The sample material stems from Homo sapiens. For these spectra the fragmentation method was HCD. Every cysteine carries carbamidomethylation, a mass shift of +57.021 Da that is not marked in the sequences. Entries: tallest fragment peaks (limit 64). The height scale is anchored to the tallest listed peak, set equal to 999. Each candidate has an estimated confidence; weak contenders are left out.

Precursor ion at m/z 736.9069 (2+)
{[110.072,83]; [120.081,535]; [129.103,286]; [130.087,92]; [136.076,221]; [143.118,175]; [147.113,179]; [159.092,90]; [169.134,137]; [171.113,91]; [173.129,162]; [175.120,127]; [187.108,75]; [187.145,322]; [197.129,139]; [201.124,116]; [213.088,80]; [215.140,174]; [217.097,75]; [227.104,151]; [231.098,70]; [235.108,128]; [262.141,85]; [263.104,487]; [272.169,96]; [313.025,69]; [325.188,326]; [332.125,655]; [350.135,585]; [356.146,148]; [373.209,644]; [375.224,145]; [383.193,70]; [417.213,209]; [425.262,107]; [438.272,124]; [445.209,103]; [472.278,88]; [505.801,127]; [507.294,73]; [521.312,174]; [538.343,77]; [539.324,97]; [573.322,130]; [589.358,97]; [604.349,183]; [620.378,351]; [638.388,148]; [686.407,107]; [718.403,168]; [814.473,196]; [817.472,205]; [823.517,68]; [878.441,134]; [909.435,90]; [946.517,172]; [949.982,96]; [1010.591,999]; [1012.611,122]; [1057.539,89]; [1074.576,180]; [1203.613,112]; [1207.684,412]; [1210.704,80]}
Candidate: FDSLPVQITVPEK
Assignment confidence: very high, 99%
Molecular formula: C68H109N15O21
Matched intensity: 60%
Backbone bonds with an ion: 9 of 12
Taxon: Homo sapiens
Neutral mass: 1471.799 Da
Residues whose order the peaks leave open: F1-D2, P5-V6, P11-E12
Interpreted peaks:
m/z 1010.591: y9
m/z 332.125: b3-H2O
m/z 373.209: y3
m/z 350.135: b3
m/z 120.081: imm F
m/z 263.104: b2
m/z 325.188: internal PVQ
m/z 187.145: internal IT-CO
m/z 129.103: y1-H2O
m/z 814.473: y7
m/z 147.113: y1
m/z 215.140: internal IT
m/z 173.129: internal SL-CO
m/z 227.104: internal PE
m/z 638.388: internal PVQITV
m/z 197.129: internal PV
m/z 169.134: internal PV-CO
m/z 573.322: y5
m/z 235.108: a2
m/z 505.801: y9++
m/z 438.272: internal LPVQ
m/z 201.124: internal SL
m/z 686.407: y6
m/z 445.209: b4-H2O
m/z 539.324: internal PVQIT
m/z 130.087: y1-NH3
m/z 472.278: y4
m/z 1210.704: y11